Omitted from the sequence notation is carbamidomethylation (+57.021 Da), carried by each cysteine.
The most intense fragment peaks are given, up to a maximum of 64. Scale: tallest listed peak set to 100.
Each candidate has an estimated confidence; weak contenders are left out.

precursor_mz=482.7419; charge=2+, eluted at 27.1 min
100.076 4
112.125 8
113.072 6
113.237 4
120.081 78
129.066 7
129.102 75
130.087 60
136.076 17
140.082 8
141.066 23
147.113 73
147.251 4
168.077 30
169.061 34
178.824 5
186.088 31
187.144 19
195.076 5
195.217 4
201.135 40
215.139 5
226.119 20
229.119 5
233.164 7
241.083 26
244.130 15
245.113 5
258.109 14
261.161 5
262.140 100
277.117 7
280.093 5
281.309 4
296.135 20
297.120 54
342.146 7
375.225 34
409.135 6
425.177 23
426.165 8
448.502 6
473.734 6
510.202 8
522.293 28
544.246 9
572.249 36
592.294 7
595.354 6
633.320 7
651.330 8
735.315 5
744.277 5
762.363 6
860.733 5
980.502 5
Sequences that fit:
- QGQEFLDK | near certain, 99%
PTMs: none
Formula: C42H65N11O15
Intensity explained: 73%
Observed mass: 963.469 Da
Labelled peaks: 120.081 (immonium F), 129.102 (y(1)-H2O), 130.087 (y(1)-NH3), 147.113 (y(1)), 168.077 (b(2)-H2O), 169.061 (b(2)-NH3), 186.088 (b(2)), 229.119 (int LD), 233.164 (int FL-CO), 244.130 (y(2)-H2O), 245.113 (y(2)-NH3), 258.109 (int QE), 261.161 (int FL), 262.140 (y(2)), 277.117 (int EF), 296.135 (b(3)-H2O), 297.120 (b(3)-NH3), 375.225 (y(3)), 425.177 (b(4)-H2O), 426.165 (b(4)-NH3), 473.734 (precursor-H2O++), 522.293 (y(4)), 572.249 (b(5)-H2O), 633.320 (y(5)-H2O), 651.330 (y(5)), 762.363 (y(6)-NH3)

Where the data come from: Sample conditions: organism: Treponema pedis; material: cell pellet. Protease for the digest: trypsin. Source instrument: Q Exactive.